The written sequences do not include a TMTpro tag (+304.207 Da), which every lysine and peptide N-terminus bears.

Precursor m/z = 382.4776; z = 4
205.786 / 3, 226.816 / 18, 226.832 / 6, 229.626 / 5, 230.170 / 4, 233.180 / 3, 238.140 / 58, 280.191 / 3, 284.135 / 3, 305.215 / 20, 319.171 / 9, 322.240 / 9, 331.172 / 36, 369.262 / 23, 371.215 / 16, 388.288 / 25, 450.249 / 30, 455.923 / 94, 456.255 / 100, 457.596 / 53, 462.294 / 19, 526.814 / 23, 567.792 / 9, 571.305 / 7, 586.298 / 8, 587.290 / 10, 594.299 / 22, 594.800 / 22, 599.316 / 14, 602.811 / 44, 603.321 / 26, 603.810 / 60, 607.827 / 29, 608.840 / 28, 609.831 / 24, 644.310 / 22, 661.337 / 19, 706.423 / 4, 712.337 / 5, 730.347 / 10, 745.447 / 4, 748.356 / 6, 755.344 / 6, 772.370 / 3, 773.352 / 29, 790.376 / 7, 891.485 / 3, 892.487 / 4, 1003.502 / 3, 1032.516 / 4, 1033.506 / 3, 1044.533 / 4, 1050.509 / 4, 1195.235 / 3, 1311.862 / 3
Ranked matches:
#1 KEGESGRR (prob. 0.99)
Modifications: only the fixed ones | Theoretical neutral mass: 1525.8822 Da | Neutral mass: 1525.881 Da
Ion assignments:
238.14 → y4(2+)
661.34 → y6
331.17 → y6(2+)
790.38 → y7
369.26 → b1(2+)
462.29 → b3(2+)
526.81 → b4(2+)
371.22 → y3-NH3
229.63 → y4-NH3(2+)
587.29 → y5-NH3
644.31 → y6-NH3
772.37 → y7-H2O
773.35 → y7-NH3
305.22 → cleaved tag

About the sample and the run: Protein cleavage by trypsin. MS/MS acquired on Orbitrap Fusion Lumos.